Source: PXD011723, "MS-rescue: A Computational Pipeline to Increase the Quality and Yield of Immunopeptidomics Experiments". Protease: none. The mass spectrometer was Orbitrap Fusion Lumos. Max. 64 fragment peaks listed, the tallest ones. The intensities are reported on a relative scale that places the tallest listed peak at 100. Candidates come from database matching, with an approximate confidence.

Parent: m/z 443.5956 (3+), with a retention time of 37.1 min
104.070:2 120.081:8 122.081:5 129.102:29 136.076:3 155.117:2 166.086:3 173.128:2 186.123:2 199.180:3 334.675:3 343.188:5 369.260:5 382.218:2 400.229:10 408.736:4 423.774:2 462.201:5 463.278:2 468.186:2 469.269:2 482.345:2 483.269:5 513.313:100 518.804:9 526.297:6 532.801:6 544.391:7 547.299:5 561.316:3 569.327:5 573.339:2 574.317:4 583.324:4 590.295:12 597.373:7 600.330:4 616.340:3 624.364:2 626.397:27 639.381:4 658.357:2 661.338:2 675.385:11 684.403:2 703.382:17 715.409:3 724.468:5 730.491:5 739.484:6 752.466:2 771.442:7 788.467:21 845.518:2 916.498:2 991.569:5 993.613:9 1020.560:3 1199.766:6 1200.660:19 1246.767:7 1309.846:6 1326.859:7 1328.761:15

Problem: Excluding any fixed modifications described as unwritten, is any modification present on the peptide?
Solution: Yes - oxidation on M2.

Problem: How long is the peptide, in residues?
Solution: Its length is 11 residues.

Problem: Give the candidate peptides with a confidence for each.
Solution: KM(ox)ADKILPQRI, 99%

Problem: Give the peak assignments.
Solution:
b6-H2O++: 343.19
internal PQR: 382.22
b7++: 408.74
b4: 462.20
y4: 513.31
b5-CH4SO: 526.30
b5: 590.30
y5: 626.40
b6-CH4SO: 639.38
a6: 675.39
b6: 703.38
y6: 739.48
b7-CH4SO: 752.47
precursor: 1328.76
Probably co-isolated: RVLIDSVLRKK (3+, m/z 442.96): b3 369.26, b4 482.35, y4 544.39, b5 597.37, b6 684.40, y6 730.49, y7 845.52